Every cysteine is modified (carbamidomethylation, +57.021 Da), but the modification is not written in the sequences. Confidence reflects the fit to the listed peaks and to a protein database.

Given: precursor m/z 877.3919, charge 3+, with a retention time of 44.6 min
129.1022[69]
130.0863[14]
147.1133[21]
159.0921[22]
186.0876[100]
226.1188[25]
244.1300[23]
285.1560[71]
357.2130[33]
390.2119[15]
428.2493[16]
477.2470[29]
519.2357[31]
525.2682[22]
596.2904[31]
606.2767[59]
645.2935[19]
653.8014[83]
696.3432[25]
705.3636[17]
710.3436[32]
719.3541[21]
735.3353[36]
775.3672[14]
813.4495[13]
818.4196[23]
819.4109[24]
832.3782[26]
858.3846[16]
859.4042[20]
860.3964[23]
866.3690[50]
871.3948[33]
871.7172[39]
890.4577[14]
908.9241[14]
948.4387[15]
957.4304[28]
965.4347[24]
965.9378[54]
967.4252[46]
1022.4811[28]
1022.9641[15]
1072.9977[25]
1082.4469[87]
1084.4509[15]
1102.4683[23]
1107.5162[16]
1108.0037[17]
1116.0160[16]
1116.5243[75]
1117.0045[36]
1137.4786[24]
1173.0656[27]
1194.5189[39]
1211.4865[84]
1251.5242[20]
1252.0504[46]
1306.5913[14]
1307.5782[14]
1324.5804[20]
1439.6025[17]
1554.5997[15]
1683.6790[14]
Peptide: KDIANYNKEDDIEDTMEESGWK - 0.99
Precursor error: +1.9 ppm | Share of listed intensity explained: 60%
Annotated peaks:
186.0876  internal AN
1082.4469  y9
1211.4865  y10
653.8014  b11++
129.1022  y1-H2O
606.2767  y5
866.3690  y7
967.4252  y8
871.7172  prec-NH3+++
735.3353  y6
357.2130  b3
871.3948  prec-H2O+++
710.3436  b12++
596.2904  b10++
477.2470  y4
832.3782  b14++
226.1188  b2-H2O
819.4109  b7
1137.4786  y19++
244.1300  b2
159.0921  imm W
525.2682  b5-NH3
147.1133  y1
1251.5242  y21++
1324.5804  y11
645.2935  b11-NH3++
705.3636  b6
1439.6025  y12
428.2493  b4
390.2119  y3
948.4387  b16++
1554.5997  y13
1683.6790  y14
130.0863  y1-NH3
1306.5913  b11

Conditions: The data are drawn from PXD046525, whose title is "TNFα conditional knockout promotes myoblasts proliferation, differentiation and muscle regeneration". The sample is from Mus musculus. Sample conditions: material: primary myoblasts; genotype: floxed control (Tnf flox); time: 2 days differentiation; extract: cytoplasmic protein fraction. Digestion enzyme: trypsin. The instrument was Orbitrap Exploris 480, and the fragmentation method was HCD.